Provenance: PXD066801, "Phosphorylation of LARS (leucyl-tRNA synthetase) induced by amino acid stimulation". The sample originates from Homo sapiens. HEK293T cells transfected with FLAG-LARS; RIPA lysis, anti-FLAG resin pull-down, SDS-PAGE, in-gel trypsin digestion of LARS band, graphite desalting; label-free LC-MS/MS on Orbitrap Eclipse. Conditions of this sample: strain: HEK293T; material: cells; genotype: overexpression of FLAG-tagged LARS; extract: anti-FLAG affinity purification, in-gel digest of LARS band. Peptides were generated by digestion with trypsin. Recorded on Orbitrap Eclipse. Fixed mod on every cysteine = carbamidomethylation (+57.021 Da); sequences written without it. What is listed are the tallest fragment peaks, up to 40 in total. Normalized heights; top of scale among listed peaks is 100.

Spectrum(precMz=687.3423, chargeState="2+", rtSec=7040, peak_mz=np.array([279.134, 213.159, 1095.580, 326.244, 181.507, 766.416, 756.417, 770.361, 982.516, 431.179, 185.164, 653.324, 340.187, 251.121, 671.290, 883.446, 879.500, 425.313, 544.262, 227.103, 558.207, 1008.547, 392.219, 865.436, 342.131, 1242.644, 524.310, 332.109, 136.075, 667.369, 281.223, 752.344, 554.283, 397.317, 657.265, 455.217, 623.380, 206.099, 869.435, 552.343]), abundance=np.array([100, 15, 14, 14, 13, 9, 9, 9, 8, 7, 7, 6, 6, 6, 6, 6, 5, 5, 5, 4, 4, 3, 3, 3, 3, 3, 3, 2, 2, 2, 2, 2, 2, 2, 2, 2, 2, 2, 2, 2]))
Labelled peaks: 653.32 = y5, 766.42 = y6 +L, 879.50 = y7 +L, 1008.55 = y8 +E, 1095.58 = y9 +S, 1242.64 = y10 +F, 251.12 = a2, 136.08 = immonium Y
Possible peptides: {"MFSELLSDYIR": "99%"}
Modifications: none | Theoretical neutral mass: 1372.6697 Da | Precursor mass error: +0.3 ppm | Backbone bonds with an ion: 6 of 10 | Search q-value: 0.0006 | Observed mass: 1372.670 Da | Order not shown by the fragments: S7-R11